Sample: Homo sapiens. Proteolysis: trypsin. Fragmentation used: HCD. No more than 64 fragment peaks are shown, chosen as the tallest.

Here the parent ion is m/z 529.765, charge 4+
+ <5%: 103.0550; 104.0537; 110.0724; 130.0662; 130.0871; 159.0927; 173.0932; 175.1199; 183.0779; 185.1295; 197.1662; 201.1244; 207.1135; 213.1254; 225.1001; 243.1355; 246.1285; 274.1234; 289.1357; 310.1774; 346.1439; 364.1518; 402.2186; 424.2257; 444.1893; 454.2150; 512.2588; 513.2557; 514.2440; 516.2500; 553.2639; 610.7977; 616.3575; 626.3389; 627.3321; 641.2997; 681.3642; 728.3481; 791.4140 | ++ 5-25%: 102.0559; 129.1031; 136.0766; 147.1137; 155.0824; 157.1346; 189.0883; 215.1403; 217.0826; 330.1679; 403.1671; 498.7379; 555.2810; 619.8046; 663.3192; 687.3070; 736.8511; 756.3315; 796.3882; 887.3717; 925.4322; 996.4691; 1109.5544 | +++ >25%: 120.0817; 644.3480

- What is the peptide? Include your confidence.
  KC[Carbamidomethyl]LELFSELAEDKENYK, probability 99%

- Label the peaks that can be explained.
  147.1137 y1 +K, 310.1774 y2 +Y, 424.2257 y3 +N, 553.2639 y4 +E, 681.3642 y5 +K, 796.3882 y6 +D, 925.4322 y7 +E, 996.4691 y8 +A, 498.7379 y8++, 1109.5544 y9 +L, 555.2810 y9++, 619.8046 y10++ +E, 663.3192 y11++ +S, 736.8511 y12++ +F, 289.1357 b2 +KC[Carbamidomethyl], 402.2186 b3 +L, 644.3480 b5 +EL, 791.4140 b6 +F, 129.1031 y1-H2O, 130.0871 y1-NH3, 454.2150 y7-H2O++, 610.7977 y10-H2O++, 513.2557 b4-H2O, 626.3389 b5-H2O, 157.1346 int LA-CO, 185.1295 int LA, 189.0883 int SE-CO, 215.1403 int LE-CO, 217.0826 int SE, 243.1355 int LE, 246.1285 int C[Carbamidomethyl]L-CO, 274.1234 int C[Carbamidomethyl]L, 330.1679 int SEL, 346.1439 int FSE-H2O, 364.1518 int FSE, 403.1671 int C[Carbamidomethyl]LE, 516.2500 int C[Carbamidomethyl]LEL, 102.0559 immonium E, 120.0817 immonium F, 136.0766 immonium Y

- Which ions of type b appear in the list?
  b2, b3, b5 and b6.

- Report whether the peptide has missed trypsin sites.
  Yes, 2; the enzyme did not cut after K1 and K13.

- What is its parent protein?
  Heat shock protein HSP 90-beta (HSP90AB1, P08238), residues 411 to 427.

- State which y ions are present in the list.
  y1, y2, y3, y4, y5, y6, y7, y8, y9, y10, y11 and y12.